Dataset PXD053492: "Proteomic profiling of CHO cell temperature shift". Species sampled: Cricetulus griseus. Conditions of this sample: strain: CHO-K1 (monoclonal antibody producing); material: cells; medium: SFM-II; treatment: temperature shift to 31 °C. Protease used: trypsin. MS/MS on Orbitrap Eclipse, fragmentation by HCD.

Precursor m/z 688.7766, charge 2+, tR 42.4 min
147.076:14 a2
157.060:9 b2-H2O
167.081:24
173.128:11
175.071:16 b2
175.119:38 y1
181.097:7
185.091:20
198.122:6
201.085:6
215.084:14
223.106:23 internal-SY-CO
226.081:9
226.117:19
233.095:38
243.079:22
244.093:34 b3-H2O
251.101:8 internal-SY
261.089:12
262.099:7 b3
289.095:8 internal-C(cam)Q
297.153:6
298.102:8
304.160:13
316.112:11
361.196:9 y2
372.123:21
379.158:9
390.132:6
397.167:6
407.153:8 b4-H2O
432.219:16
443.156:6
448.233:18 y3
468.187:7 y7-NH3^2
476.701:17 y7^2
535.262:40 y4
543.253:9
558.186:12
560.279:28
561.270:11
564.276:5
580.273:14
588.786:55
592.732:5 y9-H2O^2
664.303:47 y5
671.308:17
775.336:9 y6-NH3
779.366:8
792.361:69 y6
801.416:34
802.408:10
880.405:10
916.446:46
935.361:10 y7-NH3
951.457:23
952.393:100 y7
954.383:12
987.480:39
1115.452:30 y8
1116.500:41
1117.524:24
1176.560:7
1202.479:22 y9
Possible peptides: {"SSSYC(cam)QESSWR": "99%"}
Chemical formula: C56H81N17O22S
Mass error: -5.5 ppm
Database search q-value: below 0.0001